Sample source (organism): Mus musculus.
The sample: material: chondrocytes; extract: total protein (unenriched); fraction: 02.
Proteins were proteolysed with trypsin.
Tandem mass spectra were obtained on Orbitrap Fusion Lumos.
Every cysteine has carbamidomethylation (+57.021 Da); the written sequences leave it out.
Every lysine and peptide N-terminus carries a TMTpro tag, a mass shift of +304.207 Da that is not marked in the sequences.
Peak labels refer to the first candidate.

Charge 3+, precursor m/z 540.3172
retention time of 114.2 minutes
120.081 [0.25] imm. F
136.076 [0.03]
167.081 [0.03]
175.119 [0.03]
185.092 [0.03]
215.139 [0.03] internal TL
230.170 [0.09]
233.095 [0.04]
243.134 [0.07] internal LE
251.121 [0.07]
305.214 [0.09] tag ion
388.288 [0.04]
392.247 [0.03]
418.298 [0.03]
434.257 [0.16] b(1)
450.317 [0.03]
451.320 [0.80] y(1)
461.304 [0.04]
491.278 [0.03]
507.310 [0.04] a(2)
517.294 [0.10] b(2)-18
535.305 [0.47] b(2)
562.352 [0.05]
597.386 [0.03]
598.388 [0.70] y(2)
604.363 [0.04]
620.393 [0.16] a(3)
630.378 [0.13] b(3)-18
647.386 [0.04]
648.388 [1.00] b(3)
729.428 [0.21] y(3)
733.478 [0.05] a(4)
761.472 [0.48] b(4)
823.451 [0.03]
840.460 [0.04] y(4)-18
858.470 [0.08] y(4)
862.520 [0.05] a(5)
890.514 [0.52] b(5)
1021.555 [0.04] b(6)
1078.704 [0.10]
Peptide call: ETLLEMFK
Certainty: 0.99
Modifications: only the fixed ones
Molecular formula: C62[13C]14H125N11[15N]4O20S
Calculated monoisotopic mass: 1617.9297 Da
Cleavages seen: 7 of 7
From protein: Threonine--tRNA ligase 1, cytoplasmic (Tars1, Q9D0R2)
Location: 223-230
Neutral mass: 1617.930 Da